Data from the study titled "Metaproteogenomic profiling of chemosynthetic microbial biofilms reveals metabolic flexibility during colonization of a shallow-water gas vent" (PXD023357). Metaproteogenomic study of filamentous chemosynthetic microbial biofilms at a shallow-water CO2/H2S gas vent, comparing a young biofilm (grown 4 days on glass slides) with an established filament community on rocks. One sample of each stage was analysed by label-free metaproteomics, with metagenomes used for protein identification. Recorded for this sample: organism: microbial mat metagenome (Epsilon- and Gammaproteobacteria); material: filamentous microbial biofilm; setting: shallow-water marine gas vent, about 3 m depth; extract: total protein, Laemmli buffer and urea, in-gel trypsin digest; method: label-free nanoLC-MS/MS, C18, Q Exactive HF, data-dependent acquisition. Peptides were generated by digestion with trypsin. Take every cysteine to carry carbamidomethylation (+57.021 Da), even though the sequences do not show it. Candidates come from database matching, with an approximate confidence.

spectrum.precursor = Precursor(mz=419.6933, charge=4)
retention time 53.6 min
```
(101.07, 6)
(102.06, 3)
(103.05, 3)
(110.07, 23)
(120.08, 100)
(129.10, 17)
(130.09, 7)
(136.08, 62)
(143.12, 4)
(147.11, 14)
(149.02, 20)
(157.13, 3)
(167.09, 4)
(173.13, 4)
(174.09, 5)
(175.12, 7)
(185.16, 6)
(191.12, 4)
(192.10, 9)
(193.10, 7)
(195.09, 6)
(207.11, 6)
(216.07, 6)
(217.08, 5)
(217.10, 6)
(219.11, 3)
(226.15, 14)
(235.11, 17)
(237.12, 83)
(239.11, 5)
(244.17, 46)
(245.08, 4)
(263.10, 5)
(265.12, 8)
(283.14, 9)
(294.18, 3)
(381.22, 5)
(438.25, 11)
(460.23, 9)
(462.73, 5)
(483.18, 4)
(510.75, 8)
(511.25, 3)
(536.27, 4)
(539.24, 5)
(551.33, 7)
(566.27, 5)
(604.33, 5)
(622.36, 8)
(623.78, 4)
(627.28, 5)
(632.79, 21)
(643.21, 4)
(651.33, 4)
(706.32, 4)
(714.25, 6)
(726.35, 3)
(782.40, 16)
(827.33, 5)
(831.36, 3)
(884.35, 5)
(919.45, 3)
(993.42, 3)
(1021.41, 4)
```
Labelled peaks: 147.11 y1; 244.17 y2; 381.22 y3; 191.12 y3++; 438.25 y4; 551.33 y5; 622.36 y6; 782.40 y7; 919.45 y8; 460.23 y8++; 510.75 y9++; 632.79 y11++; 706.32 y12++; 265.12 b2; 129.10 y1-H2O; 130.09 y1-NH3; 226.15 y2-H2O; 566.27 y10-H2O++; 623.78 y11-H2O++; 237.12 a2; 167.09 internal GH-CO; 195.09 internal GH; 217.08 internal DE-CO; 235.11 internal FD-CO; 239.11 internal TH; 245.08 internal DE; 263.10 internal FD; 483.18 internal DETH; 102.06 imm(E); 110.07 imm(H); 120.08 imm(F); 136.08 imm(Y)
What it could be:
* TYFDETHCAIGHPK	99%
Modifications: only the fixed ones
Monoisotopic mass: 1674.7460 Da
Matched intensity: 76%
Cleavages seen: 11 of 13
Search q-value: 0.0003
Neutral mass: 1674.744 Da
Order not shown by the fragments: T1-Y2, D4-E5